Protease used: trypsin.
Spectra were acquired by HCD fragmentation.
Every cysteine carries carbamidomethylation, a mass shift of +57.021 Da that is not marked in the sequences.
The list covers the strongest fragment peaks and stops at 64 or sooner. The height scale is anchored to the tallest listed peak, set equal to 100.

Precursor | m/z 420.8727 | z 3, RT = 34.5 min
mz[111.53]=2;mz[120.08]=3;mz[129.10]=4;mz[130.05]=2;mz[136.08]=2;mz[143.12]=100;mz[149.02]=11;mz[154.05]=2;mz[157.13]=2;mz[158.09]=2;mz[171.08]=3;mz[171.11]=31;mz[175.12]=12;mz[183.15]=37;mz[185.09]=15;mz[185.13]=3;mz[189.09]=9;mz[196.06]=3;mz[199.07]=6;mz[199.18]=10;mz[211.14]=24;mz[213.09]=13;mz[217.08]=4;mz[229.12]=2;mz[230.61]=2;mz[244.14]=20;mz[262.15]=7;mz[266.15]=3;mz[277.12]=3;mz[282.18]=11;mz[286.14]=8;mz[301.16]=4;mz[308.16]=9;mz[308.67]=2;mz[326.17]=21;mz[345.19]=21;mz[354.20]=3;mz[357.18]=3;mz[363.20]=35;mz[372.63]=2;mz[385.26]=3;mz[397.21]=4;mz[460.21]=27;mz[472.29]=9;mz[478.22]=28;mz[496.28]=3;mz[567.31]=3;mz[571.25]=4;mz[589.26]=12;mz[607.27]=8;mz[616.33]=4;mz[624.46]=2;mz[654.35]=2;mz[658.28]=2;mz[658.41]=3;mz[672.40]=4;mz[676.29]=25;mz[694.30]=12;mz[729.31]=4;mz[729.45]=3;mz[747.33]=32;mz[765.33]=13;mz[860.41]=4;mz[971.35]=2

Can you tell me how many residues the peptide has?
12 residues.

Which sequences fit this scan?
1. GLDPLASEDTSR (0.99)

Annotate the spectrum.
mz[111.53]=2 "?";mz[120.08]=3 "?";mz[129.10]=4 "?";mz[130.05]=2 "?";mz[136.08]=2 "?";mz[143.12]=100 "a2";mz[149.02]=11 "?";mz[154.05]=2 "?";mz[157.13]=2 "int LA-28";mz[158.09]=2 "y1-17";mz[171.08]=3 "int TS-18";mz[171.11]=31 "b2";mz[175.12]=12 "y1";mz[183.15]=37 "int PL-28";mz[185.09]=15 "int DP-28";mz[185.13]=3 "int LA";mz[189.09]=9 "int TS";mz[196.06]=3 "?";mz[199.07]=6 "int SE-18";mz[199.18]=10 "?";mz[211.14]=24 "int PL";mz[213.09]=13 "int DP";mz[217.08]=4 "int SE";mz[229.12]=2 "int LD";mz[230.61]=2 "y4-18(2+)";mz[244.14]=20 "y2-18";mz[262.15]=7 "y2";mz[266.15]=3 "?";mz[277.12]=3 "?";mz[282.18]=11 "int PLA";mz[286.14]=8 "b3";mz[301.16]=4 "?";mz[308.16]=9 "?";mz[308.67]=2 "?";mz[326.17]=21 "int LDP";mz[345.19]=21 "y3-18";mz[354.20]=3 "?";mz[357.18]=3 "?";mz[363.20]=35 "y3";mz[372.63]=2 "?";mz[385.26]=3 "?";mz[397.21]=4 "int DPLA";mz[460.21]=27 "y4-18";mz[472.29]=9 "?";mz[478.22]=28 "y4";mz[496.28]=3 "b5";mz[567.31]=3 "b6";mz[571.25]=4 "?";mz[589.26]=12 "y5-18";mz[607.27]=8 "y5";mz[616.33]=4 "?";mz[624.46]=2 "?";mz[654.35]=2 "b7";mz[658.28]=2 "?";mz[658.41]=3 "?";mz[672.40]=4 "?";mz[676.29]=25 "y6-18";mz[694.30]=12 "y6";mz[729.31]=4 "?";mz[729.45]=3 "?";mz[747.33]=32 "y7-18";mz[765.33]=13 "y7";mz[860.41]=4 "y8-18";mz[971.35]=2 "?"

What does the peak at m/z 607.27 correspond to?
At m/z 607.27 the ion is y5, which denotes the last 5 residues (EDTSR), charge 1+.

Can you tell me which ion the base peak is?
m/z: 143.12 | Ion: a2 | Description: the first 2 residues (GL), charge 1+, minus CO

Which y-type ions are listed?
y1, y2, y3, y4, y5, y6 and y7.

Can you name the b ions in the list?
b2, b3, b5, b6 and b7.